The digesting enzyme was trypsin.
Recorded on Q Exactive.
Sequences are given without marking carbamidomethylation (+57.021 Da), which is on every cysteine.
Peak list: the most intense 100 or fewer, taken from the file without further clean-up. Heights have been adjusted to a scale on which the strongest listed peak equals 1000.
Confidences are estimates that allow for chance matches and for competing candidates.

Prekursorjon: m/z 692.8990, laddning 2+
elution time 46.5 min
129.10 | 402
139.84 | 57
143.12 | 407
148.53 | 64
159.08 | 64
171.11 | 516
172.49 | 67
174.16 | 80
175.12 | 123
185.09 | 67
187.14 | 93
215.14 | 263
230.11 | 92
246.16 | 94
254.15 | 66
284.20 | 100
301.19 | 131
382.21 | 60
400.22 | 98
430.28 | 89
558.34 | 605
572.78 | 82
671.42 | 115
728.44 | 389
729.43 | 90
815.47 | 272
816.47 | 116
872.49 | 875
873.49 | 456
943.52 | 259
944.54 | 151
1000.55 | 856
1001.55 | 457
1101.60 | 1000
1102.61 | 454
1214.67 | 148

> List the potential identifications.
1) AVITGAGSGIGAAIAR [99%]

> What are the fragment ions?
175.12 [y1+], 246.16 [y2+], 430.28 [y4+], 558.34 [y6+], 671.42 [y7+], 728.44 [y8+], 815.47 [y9+], 872.49 [y10+], 1000.55 [y12+], 1101.60 [y13+], 1214.67 [y14+], 171.11 [b2+], 284.20 [b3+], 143.12 [a2+], 159.08 [TG internal], 187.14 [IT-CO internal], 215.14 [IT internal], 230.11 [TGA internal], 1001.55 [y12+ 13C], 1102.61 [y13+ 13C]

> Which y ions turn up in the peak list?
y1, y2, y4, y6, y7, y8, y9, y10, y12, y13 and y14.

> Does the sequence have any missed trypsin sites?
Missed sites: 0.

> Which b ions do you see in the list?
b2 and b3.

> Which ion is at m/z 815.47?
The peak at m/z 815.47 comes from y9+, that is, the last 9 residues (SGIGAAIAR), charge 1+.